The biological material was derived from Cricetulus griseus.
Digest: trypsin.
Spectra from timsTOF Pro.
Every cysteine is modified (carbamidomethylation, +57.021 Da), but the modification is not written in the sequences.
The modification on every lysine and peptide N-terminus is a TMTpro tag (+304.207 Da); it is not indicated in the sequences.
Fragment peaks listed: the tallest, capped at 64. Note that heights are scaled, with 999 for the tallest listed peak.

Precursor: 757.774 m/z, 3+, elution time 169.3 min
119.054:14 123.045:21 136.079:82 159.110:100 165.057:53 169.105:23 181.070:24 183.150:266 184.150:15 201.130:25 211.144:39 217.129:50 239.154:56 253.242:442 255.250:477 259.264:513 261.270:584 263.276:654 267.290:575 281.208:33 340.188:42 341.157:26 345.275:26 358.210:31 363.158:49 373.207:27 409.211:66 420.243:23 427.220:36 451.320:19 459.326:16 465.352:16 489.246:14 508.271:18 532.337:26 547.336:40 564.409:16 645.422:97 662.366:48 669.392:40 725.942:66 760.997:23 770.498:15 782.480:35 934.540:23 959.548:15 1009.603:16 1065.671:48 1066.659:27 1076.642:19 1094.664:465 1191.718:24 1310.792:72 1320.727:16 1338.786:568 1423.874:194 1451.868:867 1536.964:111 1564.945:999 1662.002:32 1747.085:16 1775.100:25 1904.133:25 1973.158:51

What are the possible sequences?
DLEKPFLLPIESVY (almost certain)

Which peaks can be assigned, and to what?
b8 = 1564.95 | b7 = 1451.87 | b6 = 1338.79 | b4 = 1094.66 | a7 = 1423.87 | a8 = 1536.96 | a6 = 1310.79 | b12-H2O = 1973.16 | b3 = 662.37 | PIE internal = 340.19 | PIES internal = 427.22 | b9 = 1662.00 | PFL internal = 358.21 | b11 = 1904.13 | b10 = 1775.10 | b5 = 1191.72 | b1 = 420.24 | a10 = 1747.09

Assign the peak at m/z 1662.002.
The signal at m/z 1662.002 is annotated b9: the first 9 residues (DLEKPFLLP), charge 1+.